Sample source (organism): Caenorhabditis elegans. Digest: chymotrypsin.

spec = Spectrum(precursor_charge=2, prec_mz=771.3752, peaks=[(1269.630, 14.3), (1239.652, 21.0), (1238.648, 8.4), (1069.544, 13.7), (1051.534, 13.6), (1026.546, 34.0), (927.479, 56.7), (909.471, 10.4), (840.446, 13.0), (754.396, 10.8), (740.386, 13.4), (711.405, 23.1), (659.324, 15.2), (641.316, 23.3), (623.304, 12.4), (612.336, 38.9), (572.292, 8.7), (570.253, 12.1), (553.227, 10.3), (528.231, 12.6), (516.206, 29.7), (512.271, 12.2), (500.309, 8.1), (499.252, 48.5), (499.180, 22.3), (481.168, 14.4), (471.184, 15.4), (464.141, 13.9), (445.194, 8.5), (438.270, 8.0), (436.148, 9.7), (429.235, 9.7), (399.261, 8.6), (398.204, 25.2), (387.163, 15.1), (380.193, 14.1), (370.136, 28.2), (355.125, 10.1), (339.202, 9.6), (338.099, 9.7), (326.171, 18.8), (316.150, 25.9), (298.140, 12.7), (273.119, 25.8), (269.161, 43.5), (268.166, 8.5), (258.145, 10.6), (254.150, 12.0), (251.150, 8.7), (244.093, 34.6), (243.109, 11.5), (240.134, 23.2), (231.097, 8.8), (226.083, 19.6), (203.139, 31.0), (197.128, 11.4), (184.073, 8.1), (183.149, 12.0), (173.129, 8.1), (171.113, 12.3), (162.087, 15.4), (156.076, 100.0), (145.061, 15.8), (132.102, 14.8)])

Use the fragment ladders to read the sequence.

For the precursor at m/z 771.3752 in charge state 2+, the neutral mass is 1540.736 Da.

In the y series, reading runs from the C-terminus and begins at water plus a proton (19.018):
y1 156.076: +137.058 = H
y2 269.161: +113.085 = L/I
y3 398.204: +129.043 = E
y4 499.252: +101.048 = T
y5 612.336: +113.084 = L/I
y6 711.405: +99.069 = V
y7 840.446: +129.041 = E
y8 927.479: +87.033 = S
y9 1026.546: +99.067 = V
y11 1269.630: +243.084 = maybe D + Q, or E + N, or G + W; order not shown
Delta (MH+ - last y): 272.11 = a gap that this step does not resolve

b series read N-terminus first; origin at a proton (1.007):
b2 145.061: +144.054 = maybe G + S; order not shown
b3 273.119: +128.058 = Q
b4 387.163: +114.044 = N
b5 516.206: +129.043 = E

From these steps alone: <gap 144.054>QNEVSEVLTELH. Any L could be I.

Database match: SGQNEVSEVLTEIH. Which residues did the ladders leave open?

The gap of 144.054 is SG, calculated 144.053.
The peptide's calculated mass is 1540.737 Da.

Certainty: 99%
Annotated peaks: 145.061 b2, 156.076 y1, 226.083 internal NE-H2O, 231.097 internal TE, 243.109 internal QN, 244.093 internal NE, 251.150 y2-H2O, 269.161 y2, 273.119 b3, 298.140 internal EVS-H2O, 316.150 internal EVS, 370.136 b4-NH3, 380.193 y3-H2O, 387.163 b4, 398.204 y3, 429.235 internal SEVL, 445.194 internal EVSE, 499.180 b5-NH3, 499.252 y4, 516.206 b5, 612.336 y5, 711.405 y6, 840.446 y7, 909.471 y8-H2O, 927.479 y8, 1026.546 y9, 1269.630 y11